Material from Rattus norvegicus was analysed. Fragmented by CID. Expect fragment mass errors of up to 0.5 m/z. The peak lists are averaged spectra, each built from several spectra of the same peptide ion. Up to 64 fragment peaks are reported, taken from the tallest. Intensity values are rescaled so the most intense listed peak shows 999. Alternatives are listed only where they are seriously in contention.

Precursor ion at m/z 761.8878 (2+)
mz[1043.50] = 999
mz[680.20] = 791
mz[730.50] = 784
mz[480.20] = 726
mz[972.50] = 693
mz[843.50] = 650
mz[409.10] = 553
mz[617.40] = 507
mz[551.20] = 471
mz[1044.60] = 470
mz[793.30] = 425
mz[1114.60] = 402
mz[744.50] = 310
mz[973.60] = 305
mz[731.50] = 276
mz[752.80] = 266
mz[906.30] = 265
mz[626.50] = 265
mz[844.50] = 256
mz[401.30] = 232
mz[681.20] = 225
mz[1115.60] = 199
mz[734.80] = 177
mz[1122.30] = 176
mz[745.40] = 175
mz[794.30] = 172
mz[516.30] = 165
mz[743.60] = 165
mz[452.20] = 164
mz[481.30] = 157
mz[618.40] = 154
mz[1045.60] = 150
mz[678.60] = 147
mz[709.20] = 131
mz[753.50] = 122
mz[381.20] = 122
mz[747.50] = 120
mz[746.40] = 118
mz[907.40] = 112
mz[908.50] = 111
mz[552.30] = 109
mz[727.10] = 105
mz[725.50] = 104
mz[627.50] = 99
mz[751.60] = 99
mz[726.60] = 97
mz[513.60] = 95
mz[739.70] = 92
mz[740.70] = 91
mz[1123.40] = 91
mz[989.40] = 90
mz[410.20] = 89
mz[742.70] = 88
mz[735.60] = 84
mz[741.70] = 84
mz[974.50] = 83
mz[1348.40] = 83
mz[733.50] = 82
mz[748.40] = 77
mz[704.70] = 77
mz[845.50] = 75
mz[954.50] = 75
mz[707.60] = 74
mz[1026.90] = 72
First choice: C(pyrocam)QHAAEIITDLLR
Confidence in the match: 99%
Monoisotopic mass: 1521.7610 Da | Intensity explained: 75% | Backbone bonds with an ion: 9 of 12 | Species: Rattus norvegicus
Fragment ions: 381.20 -> a3, 401.30 -> y3, 409.10 -> b3, 410.20 -> b3 M+1, 452.20 -> a4, 480.20 -> b4, 481.30 -> b4 M+1, 516.30 -> y4, 551.20 -> b5, 552.30 -> b5 M+1, 617.40 -> y5, 618.40 -> y5 M+1, 626.50 -> y11^2, 680.20 -> b6, 681.20 -> b6 M+1, 730.50 -> y6, 731.50 -> y6 M+1, 752.80 -> prec-18^2, 793.30 -> b7, 794.30 -> b7 M+1, 843.50 -> y7, 844.50 -> y7 M+1, 906.30 -> b8, 907.40 -> b8 M+1, 954.50 -> y8-18, 972.50 -> y8, 973.60 -> y8 M+1, 989.40 -> b9-18, 1043.50 -> y9, 1044.60 -> y9 M+1, 1114.60 -> y10, 1115.60 -> y10 M+1